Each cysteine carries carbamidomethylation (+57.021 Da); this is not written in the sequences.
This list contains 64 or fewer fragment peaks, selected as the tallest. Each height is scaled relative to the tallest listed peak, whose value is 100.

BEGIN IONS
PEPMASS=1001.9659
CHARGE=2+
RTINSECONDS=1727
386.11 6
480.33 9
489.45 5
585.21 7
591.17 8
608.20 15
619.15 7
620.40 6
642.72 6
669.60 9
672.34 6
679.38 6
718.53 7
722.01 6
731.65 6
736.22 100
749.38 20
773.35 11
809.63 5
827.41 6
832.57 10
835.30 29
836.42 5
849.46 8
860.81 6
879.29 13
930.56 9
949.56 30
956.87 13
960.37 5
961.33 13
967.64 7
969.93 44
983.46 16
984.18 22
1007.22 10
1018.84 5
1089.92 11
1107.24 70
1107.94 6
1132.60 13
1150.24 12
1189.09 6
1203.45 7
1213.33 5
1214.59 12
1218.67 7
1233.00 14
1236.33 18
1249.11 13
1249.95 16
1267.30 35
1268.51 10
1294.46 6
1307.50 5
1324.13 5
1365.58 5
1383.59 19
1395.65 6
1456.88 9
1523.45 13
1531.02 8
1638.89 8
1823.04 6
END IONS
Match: LTGNSFFESANVGAQDM[Oxidation]AK, probability 99%
Modifications: oxidation on M17; Precursor mass error: +3.5 ppm; Cleavages seen: 12 of 18; Protein match: Autoinducer 2-binding protein LsrB (lsrB_2, A0A136WIS0); Neutral mass: 2001.917 Da; Order not fixed by the main ion series: L1-N4, S5-F6, M17-K19
Marked peaks:
* 386.11 = b4
* 480.33 = y4
* 591.17 = y5-NH3
* 608.20 = y5
* 679.38 = y6
* 736.22 = y7
* 749.38 = b7-H2O
* 835.30 = y8
* 836.42 = y8 isotope
* 879.29 = b8-NH3
* 949.56 = y9
* 983.46 = b9
* 1107.24 = y11
* 1150.24 = b11-H2O
* 1236.33 = y12
* 1267.30 = b12
* 1307.50 = b13-NH3
* 1365.58 = y13-H2O
* 1383.59 = y13
* 1395.65 = b14
* 1523.45 = b15
* 1638.89 = b16

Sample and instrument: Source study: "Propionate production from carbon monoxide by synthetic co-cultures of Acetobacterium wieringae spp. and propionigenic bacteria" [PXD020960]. Organisms in this study: Acetobacterium wieringae and Anaerotignum neopropionicum DSM 3847. Sample details: strain: Acetobacterium wieringae strain JM + Anaerotignum neopropionicum DSM 3847; material: cell pellet; treatment: carbon monoxide with 20 mM acetate; medium: basal medium with 1 mM formate, 0.1 g/L yeast extract, 20 mM acetate, CO/N2/CO2 (50:30:20) headspace; time: day 4; extract: SDS lysate, in-gel trypsin digest; fraction: gel slice 2. The peptides come from proteins digested with trypsin. Precursors were fragmented using CID; instrument: LTQ Orbitrap. Fragments were measured at unit resolution, so match them within 0.5 m/z.